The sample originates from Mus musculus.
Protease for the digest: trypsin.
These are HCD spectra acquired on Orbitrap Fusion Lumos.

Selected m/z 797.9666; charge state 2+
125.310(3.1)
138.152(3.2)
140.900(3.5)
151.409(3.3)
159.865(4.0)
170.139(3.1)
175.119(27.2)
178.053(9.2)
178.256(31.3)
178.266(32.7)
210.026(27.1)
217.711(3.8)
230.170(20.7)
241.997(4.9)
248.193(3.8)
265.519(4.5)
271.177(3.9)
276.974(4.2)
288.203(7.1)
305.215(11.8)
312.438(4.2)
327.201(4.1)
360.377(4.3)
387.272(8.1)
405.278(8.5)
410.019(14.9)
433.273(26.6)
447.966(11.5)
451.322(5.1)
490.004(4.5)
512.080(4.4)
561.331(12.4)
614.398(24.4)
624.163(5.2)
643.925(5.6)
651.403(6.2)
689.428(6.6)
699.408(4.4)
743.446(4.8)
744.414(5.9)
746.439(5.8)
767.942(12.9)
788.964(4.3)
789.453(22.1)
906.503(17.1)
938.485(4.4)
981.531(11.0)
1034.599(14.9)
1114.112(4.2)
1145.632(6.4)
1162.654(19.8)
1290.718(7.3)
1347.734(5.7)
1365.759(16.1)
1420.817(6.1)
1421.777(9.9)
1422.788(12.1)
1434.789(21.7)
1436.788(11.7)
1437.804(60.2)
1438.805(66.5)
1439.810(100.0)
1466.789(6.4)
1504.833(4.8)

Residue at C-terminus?
Residue: arginine (R).

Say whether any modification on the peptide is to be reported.
Yes - a TMTpro tag on K3.

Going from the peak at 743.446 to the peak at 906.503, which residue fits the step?
Delta = 163.057; match: tyrosine (Y) (residue mass 163.063).

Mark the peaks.
175.119 [y1], 271.177 [y2-NH3], 288.203 [y2], 305.215 [cleaved tag], 387.272 [y3], 614.398 [y5], 689.428 [b3], 743.446 [y6], 788.964 [precursor-H2O++], 789.453 [precursor-NH3++], 906.503 [y7], 981.531 [b5], 1420.817 [b9]

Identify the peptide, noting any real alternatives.
QQK[TMTpro]YEINVLR
Match confidence: near certain
Alternative assignments: none close